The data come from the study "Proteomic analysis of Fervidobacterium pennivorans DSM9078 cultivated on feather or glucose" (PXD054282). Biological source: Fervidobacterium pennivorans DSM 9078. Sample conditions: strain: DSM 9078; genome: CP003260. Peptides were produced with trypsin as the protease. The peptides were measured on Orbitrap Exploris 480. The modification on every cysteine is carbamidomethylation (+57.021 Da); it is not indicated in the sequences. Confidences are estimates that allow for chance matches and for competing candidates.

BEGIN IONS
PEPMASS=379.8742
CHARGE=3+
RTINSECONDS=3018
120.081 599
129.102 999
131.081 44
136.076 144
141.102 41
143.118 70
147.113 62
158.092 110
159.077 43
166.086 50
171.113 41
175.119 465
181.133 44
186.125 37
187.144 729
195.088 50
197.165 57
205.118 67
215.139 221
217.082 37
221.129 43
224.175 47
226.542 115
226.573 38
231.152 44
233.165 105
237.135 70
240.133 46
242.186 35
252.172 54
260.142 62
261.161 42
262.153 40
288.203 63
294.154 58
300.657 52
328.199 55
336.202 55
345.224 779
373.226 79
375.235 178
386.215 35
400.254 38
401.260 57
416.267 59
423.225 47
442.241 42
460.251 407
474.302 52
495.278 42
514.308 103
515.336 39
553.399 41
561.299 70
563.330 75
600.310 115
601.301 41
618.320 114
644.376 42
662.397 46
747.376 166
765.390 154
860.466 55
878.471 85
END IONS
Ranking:
1) MKLFGTDGIR | confident, 99%
Mods: none
Formula: C50H84N14O14S
Error: -0.4 ppm
Bond coverage: 8 of 9
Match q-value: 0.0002
From protein: Phosphoglucosamine mutase (glmM, H9UDB5)
Location: 1-10
Order not shown by the fragments: M1-K2
Fragment annotation: 175.119 y1; 288.203 y2; 345.224 y3; 460.251 y4; 561.299 y5; 618.320 y6; 765.390 y7; 878.471 y8; 260.142 b2; 373.226 b3; 158.092 y1-NH3; 328.199 y3-NH3; 442.241 y4-H2O; 600.310 y6-H2O; 300.657 y6-H2O++; 747.376 y7-H2O; 860.466 y8-H2O; 495.278 y9-NH3++; 131.081 internal GT-CO; 143.118 internal GI-CO; 159.077 internal GT; 171.113 internal GI; 217.082 internal TD; 233.165 internal LF-CO; 242.186 internal KL; 261.161 internal LF; 120.081 imm. F
Apparently also in the isolation window: VHVLNVVLSR (3+, m/z 379.24): 237.135 b2; 262.153 y2; 336.202 b3; 375.235 y3; 474.302 y4; 563.330 b5; 662.397 b6